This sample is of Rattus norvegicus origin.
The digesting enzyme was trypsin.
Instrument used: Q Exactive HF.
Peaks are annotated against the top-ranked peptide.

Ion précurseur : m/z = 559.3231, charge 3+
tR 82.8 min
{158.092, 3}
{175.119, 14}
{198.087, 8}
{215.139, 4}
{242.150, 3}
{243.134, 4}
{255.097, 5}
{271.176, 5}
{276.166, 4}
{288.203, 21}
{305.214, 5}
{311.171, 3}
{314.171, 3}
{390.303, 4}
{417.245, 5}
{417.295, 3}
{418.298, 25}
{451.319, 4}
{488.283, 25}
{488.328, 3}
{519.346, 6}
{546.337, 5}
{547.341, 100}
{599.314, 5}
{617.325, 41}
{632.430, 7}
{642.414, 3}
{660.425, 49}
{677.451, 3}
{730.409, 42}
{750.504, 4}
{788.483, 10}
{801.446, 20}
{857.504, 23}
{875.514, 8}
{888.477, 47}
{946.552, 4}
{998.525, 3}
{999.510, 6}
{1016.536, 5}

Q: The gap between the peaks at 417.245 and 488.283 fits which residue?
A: The match is alanine (A): gap 71.038, residue mass 71.037.

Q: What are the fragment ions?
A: y(1)-NH3 at 158.09; y(1) at 175.12; internal EL-CO at 215.14; internal LQ at 242.15; internal EL at 243.13; y(2)-NH3 at 271.18; y(2) at 288.20; whole tag at 305.21; internal ALE at 314.17; a(1) at 390.30; y(3) at 417.25; b(1) at 418.30; y(4) at 488.28; a(2) at 519.35; b(2) at 547.34; y(5)-H2O at 599.31; y(5) at 617.33; a(3) at 632.43; b(3)-H2O at 642.41; b(3) at 660.43; y(6) at 730.41; b(4) at 788.48; y(7) at 801.45; b(5)-H2O at 857.50; b(5) at 875.51; y(8) at 888.48; b(6) at 946.55; y(9)-H2O at 998.53; y(9)-NH3 at 999.51; y(9) at 1016.54

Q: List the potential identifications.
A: (tmtpro)-LELQSALEAEIR
Confidence: 0.99

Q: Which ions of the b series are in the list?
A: b1, b2, b3, b4, b5 and b6.

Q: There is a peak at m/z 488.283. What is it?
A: The peak at m/z 488.283 belongs to y(4), i.e. the last 4 residues (AEIR), charge 1+.

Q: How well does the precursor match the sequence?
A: Against the calculated m/z of 559.3232, the error is -0.1 ppm.

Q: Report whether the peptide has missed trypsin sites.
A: The peptide contains none.